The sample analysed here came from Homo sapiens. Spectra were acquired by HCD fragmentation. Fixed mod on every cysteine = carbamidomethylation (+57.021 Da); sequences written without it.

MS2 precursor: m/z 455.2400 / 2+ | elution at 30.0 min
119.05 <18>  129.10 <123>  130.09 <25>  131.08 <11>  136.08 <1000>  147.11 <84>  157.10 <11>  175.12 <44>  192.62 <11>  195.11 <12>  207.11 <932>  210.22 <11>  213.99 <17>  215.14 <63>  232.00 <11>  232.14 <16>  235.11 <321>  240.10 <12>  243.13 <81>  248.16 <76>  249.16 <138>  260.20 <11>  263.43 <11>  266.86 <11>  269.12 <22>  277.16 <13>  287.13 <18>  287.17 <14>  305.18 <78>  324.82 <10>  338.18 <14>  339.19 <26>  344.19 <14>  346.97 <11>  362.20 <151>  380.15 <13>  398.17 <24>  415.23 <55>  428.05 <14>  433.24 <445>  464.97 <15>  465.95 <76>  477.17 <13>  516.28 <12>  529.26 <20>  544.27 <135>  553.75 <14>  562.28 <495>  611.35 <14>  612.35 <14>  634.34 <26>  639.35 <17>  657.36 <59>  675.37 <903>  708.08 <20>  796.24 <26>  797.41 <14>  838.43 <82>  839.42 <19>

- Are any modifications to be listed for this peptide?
  Negative.

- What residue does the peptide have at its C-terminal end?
  Residue: lysine (K).

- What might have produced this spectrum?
  AYLEAGGTK
Posterior probability: 0.90

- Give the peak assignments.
  * 136.08 = Y immonium
* 207.11 = a2
* 675.37 = y7
* 562.28 = y6
* 433.24 = y5
* 235.11 = b2
* 362.20 = y4
* 249.16 = int(YL-CO)
* 544.27 = y6-H2O
* 129.10 = y1-H2O
* 147.11 = y1
* 838.43 = y8
* 243.13 = int(LE)
* 305.18 = y3
* 248.16 = y2
* 215.14 = int(LE-CO)
* 657.36 = y7-H2O
* 415.23 = y5-H2O
* 130.09 = y1-NH3
* 287.13 = int(AGGT)
* 344.19 = y4-H2O
* 287.17 = y3-H2O
* 277.16 = int(YL)

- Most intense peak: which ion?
  Identity of m/z 136.08: Y immonium - the immonium ion of tyrosine.

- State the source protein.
  Exosome complex component MTR3 (EXOSC6, Q5RKV6), residues 53 to 61.

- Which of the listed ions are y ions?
  y1, y2, y3, y4, y5, y6, y7 and y8.

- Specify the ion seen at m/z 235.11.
  That's b2 at m/z 235.11, in other words the first 2 residues (AY), charge 1+.